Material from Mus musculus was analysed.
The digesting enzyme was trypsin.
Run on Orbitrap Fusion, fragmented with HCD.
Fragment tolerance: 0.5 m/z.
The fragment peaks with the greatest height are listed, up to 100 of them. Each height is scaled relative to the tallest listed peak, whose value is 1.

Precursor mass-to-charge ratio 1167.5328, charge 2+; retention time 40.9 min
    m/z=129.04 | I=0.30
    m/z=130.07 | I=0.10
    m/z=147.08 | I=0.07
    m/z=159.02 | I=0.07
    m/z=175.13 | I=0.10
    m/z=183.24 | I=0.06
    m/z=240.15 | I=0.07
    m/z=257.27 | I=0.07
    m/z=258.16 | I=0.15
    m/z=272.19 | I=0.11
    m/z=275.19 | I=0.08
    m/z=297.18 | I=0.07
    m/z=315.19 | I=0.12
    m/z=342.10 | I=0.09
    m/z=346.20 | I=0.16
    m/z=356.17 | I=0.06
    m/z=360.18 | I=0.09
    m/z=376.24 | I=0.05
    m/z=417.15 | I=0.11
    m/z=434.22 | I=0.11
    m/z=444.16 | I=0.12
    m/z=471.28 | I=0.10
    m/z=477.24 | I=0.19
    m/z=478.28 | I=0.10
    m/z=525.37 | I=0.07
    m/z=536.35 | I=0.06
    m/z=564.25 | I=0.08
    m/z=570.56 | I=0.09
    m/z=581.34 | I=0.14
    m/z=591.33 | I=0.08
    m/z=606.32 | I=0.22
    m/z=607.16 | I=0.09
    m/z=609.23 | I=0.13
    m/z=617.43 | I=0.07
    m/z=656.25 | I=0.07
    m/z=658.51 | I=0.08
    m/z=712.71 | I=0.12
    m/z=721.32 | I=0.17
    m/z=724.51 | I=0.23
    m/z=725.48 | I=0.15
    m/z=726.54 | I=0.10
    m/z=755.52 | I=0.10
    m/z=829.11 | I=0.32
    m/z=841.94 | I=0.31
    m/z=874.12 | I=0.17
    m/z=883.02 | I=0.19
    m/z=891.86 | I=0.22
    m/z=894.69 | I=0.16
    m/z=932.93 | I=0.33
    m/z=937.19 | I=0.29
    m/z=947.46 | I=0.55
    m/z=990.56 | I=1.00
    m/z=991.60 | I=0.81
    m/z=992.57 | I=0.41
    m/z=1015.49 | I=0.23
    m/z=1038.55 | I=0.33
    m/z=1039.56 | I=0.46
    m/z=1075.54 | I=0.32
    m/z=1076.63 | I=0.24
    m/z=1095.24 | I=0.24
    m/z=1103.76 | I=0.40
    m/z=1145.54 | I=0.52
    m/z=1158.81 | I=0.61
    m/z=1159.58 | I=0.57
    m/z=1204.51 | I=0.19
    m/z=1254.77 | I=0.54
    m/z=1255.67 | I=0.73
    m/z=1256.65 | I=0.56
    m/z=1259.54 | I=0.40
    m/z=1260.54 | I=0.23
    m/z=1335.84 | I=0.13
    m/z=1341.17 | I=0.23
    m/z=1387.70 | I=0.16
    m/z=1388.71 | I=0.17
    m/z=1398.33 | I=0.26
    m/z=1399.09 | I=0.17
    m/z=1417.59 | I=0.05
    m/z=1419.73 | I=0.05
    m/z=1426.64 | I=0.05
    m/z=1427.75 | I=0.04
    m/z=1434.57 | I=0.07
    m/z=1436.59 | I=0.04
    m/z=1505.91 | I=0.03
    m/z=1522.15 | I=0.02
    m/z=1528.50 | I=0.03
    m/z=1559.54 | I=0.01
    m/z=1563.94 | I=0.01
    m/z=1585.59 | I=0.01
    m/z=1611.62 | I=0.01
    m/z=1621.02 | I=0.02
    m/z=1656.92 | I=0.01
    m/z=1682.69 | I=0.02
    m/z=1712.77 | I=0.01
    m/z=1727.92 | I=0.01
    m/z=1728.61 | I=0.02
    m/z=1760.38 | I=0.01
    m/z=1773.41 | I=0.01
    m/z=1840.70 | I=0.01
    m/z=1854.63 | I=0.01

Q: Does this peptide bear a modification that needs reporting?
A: None.

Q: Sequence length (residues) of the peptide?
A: Number of residues: 20.

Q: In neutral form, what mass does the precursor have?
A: 2333.051 Da, found by subtracting 1.00728 from the m/z and multiplying the difference by 2.

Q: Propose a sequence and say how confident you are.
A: SGLGFFYKDEDKPEDEMAQK
How sure: 0.99

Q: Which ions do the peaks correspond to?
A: 129.04 y(1)-18, 147.08 y(1), 240.15 b(3)-18, 257.27 y(2)-18, 258.16 b(3), 275.19 y(2), 297.18 b(4)-18, 315.19 b(4), 346.20 y(3), 434.22 a(5), 444.16 b(5)-18, 477.24 y(4), 581.34 a(6), 591.33 b(6)-18, 606.32 y(5), 607.16 y(5)+i, 609.23 b(6), 721.32 y(6), 937.19 y(15)(2+), 947.46 y(8), 1015.49 b(9), 1075.54 y(9), 1076.63 y(9)+i, 1158.81 precursor-18(2+), 1259.54 b(11), 1260.54 b(11)+i, 1387.70 b(12), 1417.59 y(12)-17, 1434.57 y(12)

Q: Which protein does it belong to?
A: Calmodulin-regulated spectrin-associated protein 3 (Camsap3, Q80VC9), residues 881 to 900.

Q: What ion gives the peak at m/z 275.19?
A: m/z 275.19: y(2), the last 2 residues (QK), charge 1+.

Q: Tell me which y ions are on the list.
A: y1, y2, y3, y4, y5, y6, y8, y9, y12 and y15.

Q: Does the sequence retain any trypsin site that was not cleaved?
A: Missed cleavage count: 1; located after K8.